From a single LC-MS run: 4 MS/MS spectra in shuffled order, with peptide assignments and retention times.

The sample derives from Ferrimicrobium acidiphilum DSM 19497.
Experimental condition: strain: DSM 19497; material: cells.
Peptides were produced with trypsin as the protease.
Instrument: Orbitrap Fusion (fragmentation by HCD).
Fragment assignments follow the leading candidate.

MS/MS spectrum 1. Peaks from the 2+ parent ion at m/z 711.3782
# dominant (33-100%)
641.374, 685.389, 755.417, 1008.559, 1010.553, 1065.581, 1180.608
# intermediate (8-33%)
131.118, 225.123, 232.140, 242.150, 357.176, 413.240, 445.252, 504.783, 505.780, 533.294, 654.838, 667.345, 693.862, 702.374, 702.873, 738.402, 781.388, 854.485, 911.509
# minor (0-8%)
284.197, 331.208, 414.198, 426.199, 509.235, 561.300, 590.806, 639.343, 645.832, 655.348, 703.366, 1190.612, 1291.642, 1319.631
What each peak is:
225.123: b(2)-NH3
232.140: y(2)
242.150: b(2)
331.208: y(3)
357.176: b(3)
414.198: b(4)
445.252: y(4)
504.783: y(10)(2+)
533.294: y(11)(2+)
590.806: y(12)(2+)
639.343: a(7)
641.374: y(6)
645.832: y(13)-H2O(2+)
654.838: y(13)(2+)
667.345: b(7)
702.374: precursor-H2O(2+)
702.873: precursor-H2O(2+) M+1
755.417: y(7)
781.388: b(8)
854.485: y(8)
911.509: y(9)
1008.559: y(10)
1065.581: y(11)
1180.608: y(12)
1190.612: b(12)
1291.642: y(13)-NH3
Peptide candidates:
1. LQDGPGVNPVNVGR	99%
Elution time: 25.7 minutes

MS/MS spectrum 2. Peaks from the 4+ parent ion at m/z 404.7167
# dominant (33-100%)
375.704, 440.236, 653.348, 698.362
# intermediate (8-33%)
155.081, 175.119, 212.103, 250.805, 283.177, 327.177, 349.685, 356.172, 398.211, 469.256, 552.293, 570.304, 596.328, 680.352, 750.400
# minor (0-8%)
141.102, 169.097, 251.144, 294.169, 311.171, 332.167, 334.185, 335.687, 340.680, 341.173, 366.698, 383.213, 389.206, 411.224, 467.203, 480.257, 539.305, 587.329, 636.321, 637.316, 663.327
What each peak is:
141.102: internal PA-CO
155.081: internal PG
169.097: internal PA
175.119: y(1)
212.103: internal PGG
250.805: y(8)(3+)
294.169: y(2)-H2O
311.171: internal PGGV
327.177: y(7)(2+)
340.680: b(6)-H2O(2+)
341.173: b(6)-NH3(2+)
349.685: b(6)(2+)
356.172: b(3)
375.704: y(8)(2+)
383.213: y(3)
389.206: b(7)-H2O(2+)
398.211: b(7)(2+)
411.224: y(9)(2+)
440.236: y(4)
469.256: b(4)
480.257: internal HITQ
539.305: y(5)
552.293: b(5)-H2O
570.304: b(5)
596.328: y(6)
636.321: y(7)-NH3
653.348: y(7)
680.352: b(6)-H2O
698.362: b(6)
750.400: y(8)
Peptide candidates:
1. AFHITQPAPGGVGAHR	99%
Elution time: 21.9 minutes

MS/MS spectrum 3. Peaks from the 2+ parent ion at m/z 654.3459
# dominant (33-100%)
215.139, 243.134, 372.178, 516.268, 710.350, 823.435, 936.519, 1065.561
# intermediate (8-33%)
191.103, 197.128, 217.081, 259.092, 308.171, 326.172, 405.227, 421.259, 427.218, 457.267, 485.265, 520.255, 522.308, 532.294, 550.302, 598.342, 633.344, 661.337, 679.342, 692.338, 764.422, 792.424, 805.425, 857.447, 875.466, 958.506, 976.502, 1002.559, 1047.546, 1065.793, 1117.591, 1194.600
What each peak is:
191.103: y(2)
215.139: a(2)
217.081: internal DT
243.134: b(2)
259.092: internal EE
308.171: internal LGH
326.172: internal PLD
372.178: b(3)
405.227: internal LGHP
421.259: internal ILGH
427.218: internal PLDT
457.267: a(4)
485.265: b(4)
516.268: y(5)
598.342: b(5)
692.338: y(7)-H2O
710.350: y(7)
792.424: b(7)
805.425: y(8)-H2O
823.435: y(8)
936.519: y(9)
1002.559: b(9)
1047.546: y(10)-H2O
1065.561: y(10)
1117.591: b(10)
1194.600: y(11)
Peptide candidates:
1. LEEILGHPLDTA	99%
Elution time: 33.0 minutes

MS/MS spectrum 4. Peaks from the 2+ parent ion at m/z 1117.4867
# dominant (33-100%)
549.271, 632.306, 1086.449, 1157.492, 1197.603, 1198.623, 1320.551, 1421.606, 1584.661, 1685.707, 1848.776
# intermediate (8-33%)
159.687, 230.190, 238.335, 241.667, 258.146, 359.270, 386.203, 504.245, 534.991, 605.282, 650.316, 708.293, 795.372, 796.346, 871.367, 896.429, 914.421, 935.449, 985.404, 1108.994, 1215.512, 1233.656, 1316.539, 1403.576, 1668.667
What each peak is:
258.146: b(3)
386.203: b(4)
549.271: b(5)
632.306: b(6)-H2O
650.316: b(6)
708.293: y(6)
795.372: b(7)-H2O
796.346: b(7)-NH3
871.367: y(7)
896.429: b(8)-H2O
914.421: b(8)
985.404: y(8)
1086.449: y(9)
1108.994: precursor-NH3(2+)
1157.492: y(10)
1320.551: y(11)
1403.576: y(12)-H2O
1421.606: y(12)
1584.661: y(13)
1668.667: y(14)-NH3
1685.707: y(14)
1848.776: y(15)
Peptide candidates:
1. SGLQYTYTYATNYSHNYTS	99%
Elution time: 31.7 minutes